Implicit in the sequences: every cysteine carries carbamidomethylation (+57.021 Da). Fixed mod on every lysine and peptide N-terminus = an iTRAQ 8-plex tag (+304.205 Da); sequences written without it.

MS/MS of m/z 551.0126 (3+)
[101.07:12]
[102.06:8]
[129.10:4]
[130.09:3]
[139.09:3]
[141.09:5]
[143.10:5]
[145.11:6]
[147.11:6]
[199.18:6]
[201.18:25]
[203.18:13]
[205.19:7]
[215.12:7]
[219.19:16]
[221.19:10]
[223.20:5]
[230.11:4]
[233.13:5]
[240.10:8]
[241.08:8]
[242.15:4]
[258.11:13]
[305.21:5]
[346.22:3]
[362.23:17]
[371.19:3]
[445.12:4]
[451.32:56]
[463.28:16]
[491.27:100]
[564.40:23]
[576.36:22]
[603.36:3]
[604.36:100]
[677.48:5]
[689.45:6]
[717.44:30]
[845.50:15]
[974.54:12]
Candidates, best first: {"GELIQELIK": 0.99}
Monoisotopic mass: 1650.0177 Da; Mass error: -1.1 ppm; Matched intensity: 76%; Protein match: phosphatidate phosphatase (Lpin3, A0A8I6AUU1); Residues: 794-802
Peak annotations:
101.07 immonium Q
102.06 immonium E
230.11 int QE-28
240.10 int QE-18
242.15 int IQ
258.11 int QE
305.21 intact tag
362.23 b1
371.19 int IQE
451.32 y1
463.28 a2
491.27 b2
564.40 y2
576.36 a3
604.36 b3
677.48 y3
689.45 a4
717.44 b4
845.50 b5
974.54 b6

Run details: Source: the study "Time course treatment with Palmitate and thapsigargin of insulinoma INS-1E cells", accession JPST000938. Sample organism: Rattus rattus. Rat INS-1E insulinoma cells were treated with palmitate or thapsigargin over a time course (0, 4, 16, 24 h) in biological duplicate, each set labelled with iTRAQ 8-plex. The study maps the beta-cell proteome response to lipotoxicity and ER stress. Sample conditions: material: INS-1E insulinoma cells; strain: INS-1E. Digestion was done with trypsin. Measured on LTQ Orbitrap Velos (HCD).